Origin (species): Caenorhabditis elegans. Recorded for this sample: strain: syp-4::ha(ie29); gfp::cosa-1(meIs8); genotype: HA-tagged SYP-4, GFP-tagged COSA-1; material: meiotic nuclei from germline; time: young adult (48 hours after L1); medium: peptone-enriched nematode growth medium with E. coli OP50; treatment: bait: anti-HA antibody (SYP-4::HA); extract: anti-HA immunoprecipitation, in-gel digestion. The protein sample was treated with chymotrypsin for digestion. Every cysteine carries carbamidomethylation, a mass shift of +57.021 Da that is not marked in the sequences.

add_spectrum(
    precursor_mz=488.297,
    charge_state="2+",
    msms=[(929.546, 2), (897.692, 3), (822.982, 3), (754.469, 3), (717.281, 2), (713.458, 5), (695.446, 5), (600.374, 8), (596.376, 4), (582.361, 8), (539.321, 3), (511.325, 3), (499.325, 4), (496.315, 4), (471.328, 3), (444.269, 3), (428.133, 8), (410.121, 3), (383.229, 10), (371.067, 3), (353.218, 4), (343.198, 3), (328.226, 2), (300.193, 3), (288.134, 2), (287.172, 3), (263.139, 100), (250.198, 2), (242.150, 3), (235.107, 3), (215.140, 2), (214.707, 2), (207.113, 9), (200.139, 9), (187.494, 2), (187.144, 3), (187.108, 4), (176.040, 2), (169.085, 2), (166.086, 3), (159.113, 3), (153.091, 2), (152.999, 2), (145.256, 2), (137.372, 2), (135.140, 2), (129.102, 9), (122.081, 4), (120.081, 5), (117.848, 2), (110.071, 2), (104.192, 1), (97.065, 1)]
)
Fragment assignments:
166.086 y1+
263.139 y2+
200.139 b2+
287.172 b3+
499.325 b5+
600.374 b6+
713.458 b7+
444.269 y8-NH3++
582.361 b6-H2O+
695.446 b7-H2O+
471.328 a5+
159.113 internal SV-CO
187.108 internal SV
187.144 internal IT-CO
215.140 internal IT
300.193 internal SVI
328.226 internal ITL
120.081 imm(F)
Assignment: AKSVITLPF (prob. 0.99)
Mods: none
Elemental formula: C47H78N10O12
Calculated monoisotopic mass: 974.5801 Da
Matched intensity: 61%
Bond coverage: 6 of 8
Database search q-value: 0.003
Source protein: Transmembrane protein 245 (CELE_M01F1.4, Q21453)
Protein's organism: Caenorhabditis elegans
Measured neutral mass: 974.579 Da
Residues whose order the peaks leave open: A1-K2, V4-I5